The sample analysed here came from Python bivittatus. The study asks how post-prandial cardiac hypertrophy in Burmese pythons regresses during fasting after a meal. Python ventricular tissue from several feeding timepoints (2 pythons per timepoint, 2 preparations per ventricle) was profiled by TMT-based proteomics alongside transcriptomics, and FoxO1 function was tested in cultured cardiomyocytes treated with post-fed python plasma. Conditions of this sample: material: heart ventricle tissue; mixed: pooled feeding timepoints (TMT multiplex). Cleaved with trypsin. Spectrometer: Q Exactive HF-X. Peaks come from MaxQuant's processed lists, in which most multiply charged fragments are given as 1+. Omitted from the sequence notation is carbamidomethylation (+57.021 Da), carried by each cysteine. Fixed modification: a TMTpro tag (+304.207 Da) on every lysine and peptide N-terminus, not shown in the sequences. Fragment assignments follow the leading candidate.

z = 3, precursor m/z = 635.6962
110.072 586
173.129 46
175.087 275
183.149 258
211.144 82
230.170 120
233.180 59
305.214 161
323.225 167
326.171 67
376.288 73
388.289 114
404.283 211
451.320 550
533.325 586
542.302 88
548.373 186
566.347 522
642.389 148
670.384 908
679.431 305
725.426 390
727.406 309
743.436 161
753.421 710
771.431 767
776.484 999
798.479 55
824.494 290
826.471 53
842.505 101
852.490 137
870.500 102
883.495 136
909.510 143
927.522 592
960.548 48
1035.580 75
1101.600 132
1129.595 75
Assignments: 776.48 (y4), 670.38 (b3), 771.43 (b4), 753.42 (b4-H2O), 927.52 (b6), 110.07 (Imm-H), 533.33 (b2), 451.32 (y1), 566.35 (y2), 679.43 (y3), 183.15 (int(PL-CO)), 404.28 (b1), 305.21 (cleaved tag), 743.44 (a4), 642.39 (a3), 909.51 (b6-H2O), 852.49 (b5-H2O), 1101.60 (a7), 870.50 (b5), 842.51 (a5), 211.14 (int(PL)), 1129.60 (b7), 1035.58 (y6), 376.29 (a1), 326.17 (int(PLD)), 960.55 (y5-H2O)
Best candidate: VEHTVGW[+15.9949]PLDK
Confidence: 0.90
Mods: oxidation on W7; Error: +0.8 ppm; Explained intensity: 79%; Bonds covered: 10 of 10; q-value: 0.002; Observed mass: 1904.067 Da